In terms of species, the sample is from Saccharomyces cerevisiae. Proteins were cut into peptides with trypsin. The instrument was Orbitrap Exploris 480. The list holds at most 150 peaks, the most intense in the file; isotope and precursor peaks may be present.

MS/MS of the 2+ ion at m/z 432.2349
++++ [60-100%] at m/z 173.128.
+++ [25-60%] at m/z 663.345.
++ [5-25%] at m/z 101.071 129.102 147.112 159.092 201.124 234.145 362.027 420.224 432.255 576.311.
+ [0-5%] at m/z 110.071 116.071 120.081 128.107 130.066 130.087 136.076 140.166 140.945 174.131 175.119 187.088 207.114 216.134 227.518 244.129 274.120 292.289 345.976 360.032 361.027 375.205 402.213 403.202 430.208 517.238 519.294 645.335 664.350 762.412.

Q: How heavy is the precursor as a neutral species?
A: 862.455 Da [(m/z − 1.00728) × 2].

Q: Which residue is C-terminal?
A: K (lysine).

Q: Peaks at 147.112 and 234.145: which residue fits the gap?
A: A residue mass of 87.032, that of serine (S), matches the observed gap of 87.033.

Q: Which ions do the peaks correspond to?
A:
ion	m/z
y1 +K	147.112
y2 +S	234.145
y3 +W	420.224
y4 +V	519.294
y5 +G	576.311
y6 +S	663.345
y7 +V	762.412
b2 +TV	201.124
y1-H2O	129.102
y1-NH3	130.087
y2-H2O	216.134
y3-H2O	402.213
y3-NH3	403.202
y6-H2O	645.335
a2	173.128
int VSG	244.129
int WS	274.120
int SGVW	430.208
W immonium	159.092
a2 isotope	174.131
y6 isotope	664.350

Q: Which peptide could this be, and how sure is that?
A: TVSGVWSK
Confidence in the match: 99%
Other contenders: nothing close

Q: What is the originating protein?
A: Aspartate--tRNA ligase, mitochondrial (MSD1, P15179), residues 282 to 289.

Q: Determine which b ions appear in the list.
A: b2.

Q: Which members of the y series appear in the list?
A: y1, y2, y3, y4, y5, y6 and y7.

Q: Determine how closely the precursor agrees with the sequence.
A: Calculated m/z: 432.2347; error: +0.4 ppm.